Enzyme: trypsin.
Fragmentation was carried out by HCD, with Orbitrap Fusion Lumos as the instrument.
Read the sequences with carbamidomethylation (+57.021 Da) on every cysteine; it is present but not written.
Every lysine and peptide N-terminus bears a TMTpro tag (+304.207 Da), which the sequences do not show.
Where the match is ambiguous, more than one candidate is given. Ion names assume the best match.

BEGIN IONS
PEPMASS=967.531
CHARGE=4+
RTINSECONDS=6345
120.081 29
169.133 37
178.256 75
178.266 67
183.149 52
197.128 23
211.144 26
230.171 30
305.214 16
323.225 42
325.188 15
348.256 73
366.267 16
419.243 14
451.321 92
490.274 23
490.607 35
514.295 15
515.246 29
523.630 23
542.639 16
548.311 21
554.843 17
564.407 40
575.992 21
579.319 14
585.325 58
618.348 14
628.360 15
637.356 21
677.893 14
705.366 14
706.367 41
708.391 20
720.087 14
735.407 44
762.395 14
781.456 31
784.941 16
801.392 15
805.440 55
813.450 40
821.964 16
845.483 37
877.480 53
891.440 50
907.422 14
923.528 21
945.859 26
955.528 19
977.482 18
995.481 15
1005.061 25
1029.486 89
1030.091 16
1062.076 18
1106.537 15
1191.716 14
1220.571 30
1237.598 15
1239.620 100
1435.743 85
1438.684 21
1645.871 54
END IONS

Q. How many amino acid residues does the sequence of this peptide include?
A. It has 30 residues.

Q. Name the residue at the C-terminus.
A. Arginine (R)

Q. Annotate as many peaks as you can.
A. 1239.620 [y11], 1029.486 [y9], 1435.743 [y13], 585.325 [b10^3], 1645.871 [y15], 877.480 [b10^2], 183.149 [internal-PI-CO], 735.407 [b7^2], 813.450 [b9^2], 169.133 [internal-VP-CO], 490.607 [b7^3], 120.081 [imm(F)], 515.246 [y9^2], 211.144 [internal-PI], 1005.061 [b13^2], 523.630 [b8^3], 197.128 [internal-VP], 637.356 [b12^3], 708.391 [b14^3], 955.528 [b12^2], 1062.076 [b14^2], 554.843 [b4^2], 784.941 [b8^2], 305.214 [cleaved tag], 542.639 [b9^3], 801.392 [y7], 628.360 [b5^2], 677.893 [b6^2], 618.348 [b11^3], 1191.716 [b5-CH4SO], 419.243 [b5^3]

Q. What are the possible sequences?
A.
#1 KYAHM[+15.9949]VDVGQVGVNVPIPVPLPMFSFTGSR (confident)